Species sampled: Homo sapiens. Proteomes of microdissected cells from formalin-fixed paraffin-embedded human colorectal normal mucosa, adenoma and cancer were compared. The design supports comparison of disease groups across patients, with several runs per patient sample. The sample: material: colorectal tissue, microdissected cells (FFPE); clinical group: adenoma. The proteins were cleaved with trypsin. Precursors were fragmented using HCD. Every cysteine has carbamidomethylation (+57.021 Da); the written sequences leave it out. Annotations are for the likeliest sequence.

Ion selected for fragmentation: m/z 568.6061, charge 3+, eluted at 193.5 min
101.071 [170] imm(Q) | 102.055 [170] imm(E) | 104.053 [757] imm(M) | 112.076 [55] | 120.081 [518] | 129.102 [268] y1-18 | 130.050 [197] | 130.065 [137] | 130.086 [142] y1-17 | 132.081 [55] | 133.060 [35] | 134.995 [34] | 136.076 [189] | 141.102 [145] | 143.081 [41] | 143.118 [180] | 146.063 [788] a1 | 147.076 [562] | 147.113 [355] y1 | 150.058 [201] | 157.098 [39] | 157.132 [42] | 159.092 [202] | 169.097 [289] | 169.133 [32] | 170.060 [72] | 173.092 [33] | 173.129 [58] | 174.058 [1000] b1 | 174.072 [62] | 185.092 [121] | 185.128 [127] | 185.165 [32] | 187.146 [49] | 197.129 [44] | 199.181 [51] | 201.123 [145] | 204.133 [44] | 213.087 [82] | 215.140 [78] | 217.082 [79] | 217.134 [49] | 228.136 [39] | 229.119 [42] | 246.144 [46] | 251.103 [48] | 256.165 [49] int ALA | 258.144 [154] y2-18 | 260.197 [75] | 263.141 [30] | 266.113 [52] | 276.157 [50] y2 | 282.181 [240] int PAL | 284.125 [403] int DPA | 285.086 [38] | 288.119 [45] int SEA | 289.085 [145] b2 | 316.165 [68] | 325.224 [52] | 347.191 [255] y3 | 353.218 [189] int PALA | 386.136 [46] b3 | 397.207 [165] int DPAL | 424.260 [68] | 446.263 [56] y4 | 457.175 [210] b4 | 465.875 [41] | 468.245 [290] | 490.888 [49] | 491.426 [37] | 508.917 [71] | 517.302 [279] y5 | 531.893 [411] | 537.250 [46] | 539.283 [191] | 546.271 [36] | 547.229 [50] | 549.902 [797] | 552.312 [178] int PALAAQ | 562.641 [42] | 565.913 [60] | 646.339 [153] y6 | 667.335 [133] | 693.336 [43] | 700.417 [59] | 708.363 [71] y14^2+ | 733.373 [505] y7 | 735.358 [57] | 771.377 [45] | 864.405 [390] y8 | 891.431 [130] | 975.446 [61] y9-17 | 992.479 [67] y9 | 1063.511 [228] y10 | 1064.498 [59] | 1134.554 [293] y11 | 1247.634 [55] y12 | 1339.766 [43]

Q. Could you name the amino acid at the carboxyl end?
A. K = lysine.

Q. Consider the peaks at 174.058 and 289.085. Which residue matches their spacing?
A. The distance between the peaks is 115.027, which fits the residue mass of aspartate (D), 115.027.

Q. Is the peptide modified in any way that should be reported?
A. Yes. Modification list: acetylation on the N-terminus.

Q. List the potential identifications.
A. [+42.0106]-MDPALAAQMSEAVAEK
Confidence: firm, 99%